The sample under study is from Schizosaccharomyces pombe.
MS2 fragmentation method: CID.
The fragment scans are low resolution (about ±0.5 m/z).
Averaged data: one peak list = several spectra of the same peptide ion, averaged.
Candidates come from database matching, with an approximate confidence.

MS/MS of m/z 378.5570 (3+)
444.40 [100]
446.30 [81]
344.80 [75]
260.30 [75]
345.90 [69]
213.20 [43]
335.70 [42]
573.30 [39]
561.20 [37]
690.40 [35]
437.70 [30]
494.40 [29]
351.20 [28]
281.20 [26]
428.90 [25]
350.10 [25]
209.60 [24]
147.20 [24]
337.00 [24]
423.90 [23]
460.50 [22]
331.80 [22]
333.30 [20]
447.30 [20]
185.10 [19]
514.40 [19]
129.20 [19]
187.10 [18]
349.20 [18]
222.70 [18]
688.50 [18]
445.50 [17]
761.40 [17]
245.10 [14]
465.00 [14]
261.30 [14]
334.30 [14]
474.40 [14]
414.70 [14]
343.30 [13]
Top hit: KFGIDEAIIK
Estimated probability: 99%
Formula: C53H88N12O15
Calculated mass: 1132.6492 Da
Matched intensity: 56%
Source protein: Multisite-specific tRNA:(cytosine-C(5))-methyltransferase trm4a (trm4a, Q9HGQ2)
Location: 498-507
Protein's organism: Schizosaccharomyces pombe
Residues whose order the peaks leave open: K1-G3
Peak labels: 129.20 y1-H2O+ | 147.20 y1+ | 222.70 y4++ | 260.30 y2+ | 281.20 b5++ | 333.30 b3+ | 344.80 y6++ | 428.90 b8-H2O++ | 437.70 b8++ | 444.40 y4+ | 445.50 y4+ M+1 | 446.30 b4+ | 447.30 b4+ M+1 | 494.40 b9++ or y9-H2O++ | 573.30 y5+ | 688.50 y6+ | 690.40 b6+ | 761.40 b7+